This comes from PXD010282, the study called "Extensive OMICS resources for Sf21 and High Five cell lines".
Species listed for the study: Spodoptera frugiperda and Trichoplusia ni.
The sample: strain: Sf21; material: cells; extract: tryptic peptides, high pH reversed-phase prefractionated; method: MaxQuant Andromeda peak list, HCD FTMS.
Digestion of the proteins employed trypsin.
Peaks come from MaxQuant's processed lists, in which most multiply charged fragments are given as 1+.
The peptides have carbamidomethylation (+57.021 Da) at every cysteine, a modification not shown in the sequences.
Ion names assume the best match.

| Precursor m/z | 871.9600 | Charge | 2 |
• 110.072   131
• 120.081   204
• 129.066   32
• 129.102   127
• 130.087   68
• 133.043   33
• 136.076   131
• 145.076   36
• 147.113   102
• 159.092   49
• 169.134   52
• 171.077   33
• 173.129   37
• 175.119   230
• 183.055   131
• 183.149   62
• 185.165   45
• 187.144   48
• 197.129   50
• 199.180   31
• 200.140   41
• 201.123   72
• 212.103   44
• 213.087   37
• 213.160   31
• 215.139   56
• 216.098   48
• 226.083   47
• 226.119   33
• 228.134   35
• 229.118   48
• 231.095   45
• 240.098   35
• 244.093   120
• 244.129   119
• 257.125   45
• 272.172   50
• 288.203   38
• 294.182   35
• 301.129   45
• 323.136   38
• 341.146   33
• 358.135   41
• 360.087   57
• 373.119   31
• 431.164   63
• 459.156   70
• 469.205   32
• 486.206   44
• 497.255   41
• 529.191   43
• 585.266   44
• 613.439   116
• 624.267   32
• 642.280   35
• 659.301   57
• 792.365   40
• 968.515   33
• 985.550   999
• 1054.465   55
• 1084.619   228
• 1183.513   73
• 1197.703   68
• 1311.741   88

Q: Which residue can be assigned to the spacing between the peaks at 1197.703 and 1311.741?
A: The gap equals 114.038 and corresponds to asparagine (N), which has a residue mass of 114.043.

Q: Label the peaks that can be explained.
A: 175.119 = y1 +R, 288.203 = y2 +L, 613.439 = y5 +IVL, 985.550 = y8 +PCD, 1084.619 = y9 +V, 1197.703 = y10 +L, 1311.741 = y11 +N, 659.301 = b6, 968.515 = y8-17, 171.077 = b2-18, 529.191 = b5-17, 358.135 = int(NEN), 373.119 = int(PCD), 585.266 = int(PCDIV), 133.043 = Imm-C(cam)

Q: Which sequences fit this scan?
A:
  STNENLVPCDIVLLR: 99%

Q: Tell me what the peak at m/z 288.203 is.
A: mz=288.203; ion=y2; description=the last 2 residues (LR), charge 1+

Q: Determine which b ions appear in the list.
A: b6.

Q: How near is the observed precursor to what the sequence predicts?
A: The m/z should be 871.9589 in theory, so the error is +1.2 ppm.

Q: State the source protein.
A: Endoplasmic reticulum transmembrane helix translocase (LOC118273077, A0A9R0D9Y8, Spodoptera frugiperda), residues 288 to 302; it is shared, with other genes numbering 1.